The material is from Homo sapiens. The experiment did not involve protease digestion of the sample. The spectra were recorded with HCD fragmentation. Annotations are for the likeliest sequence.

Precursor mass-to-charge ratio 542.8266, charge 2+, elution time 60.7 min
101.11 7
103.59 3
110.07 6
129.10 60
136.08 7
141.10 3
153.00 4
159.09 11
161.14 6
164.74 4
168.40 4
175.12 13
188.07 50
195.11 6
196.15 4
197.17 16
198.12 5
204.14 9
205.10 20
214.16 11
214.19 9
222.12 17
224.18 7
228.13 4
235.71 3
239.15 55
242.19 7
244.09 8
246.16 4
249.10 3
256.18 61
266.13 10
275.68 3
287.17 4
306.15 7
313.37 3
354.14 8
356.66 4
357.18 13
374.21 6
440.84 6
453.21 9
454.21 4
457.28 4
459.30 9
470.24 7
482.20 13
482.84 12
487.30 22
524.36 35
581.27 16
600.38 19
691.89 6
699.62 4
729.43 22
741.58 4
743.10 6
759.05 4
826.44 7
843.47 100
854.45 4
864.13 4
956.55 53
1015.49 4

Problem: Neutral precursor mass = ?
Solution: Mass (neutral) 1083.639 Da, computed as (m/z − 1.00728) × 2.

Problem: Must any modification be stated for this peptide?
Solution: No, nothing to report.

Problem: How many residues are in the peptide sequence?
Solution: It contains 9 residues.

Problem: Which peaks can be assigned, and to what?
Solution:
* 175.12 = y1+ +R
* 246.16 = y2+ +A
* 374.21 = y3+ +Q
* 487.30 = y4+ +L
* 600.38 = y5+ +I
* 729.43 = y6+ +E
* 843.47 = y7+ +N
* 956.55 = y8+ +L
* 242.19 = b2+ +KL
* 826.44 = y7-NH3+
* 224.18 = b2-H2O+
* 101.11 = a1+
* 214.19 = a2+

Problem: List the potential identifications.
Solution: KLNEILQAR [confident, 99%]

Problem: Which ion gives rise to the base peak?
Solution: The peak at m/z 843.47 comes from y7+, that is, the last 7 residues (NEILQAR), charge 1+.

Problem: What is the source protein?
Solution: Eukaryotic translation initiation factor 3 subunit C-like protein (EIF3CL, B5ME19), residues 333 to 341; number of other genes with the same peptide: 1.

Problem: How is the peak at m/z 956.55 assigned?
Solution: The ion observed at m/z 956.55 is y8+. It represents the last 8 residues (LNEILQAR), charge 1+.

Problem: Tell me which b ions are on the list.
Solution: b2.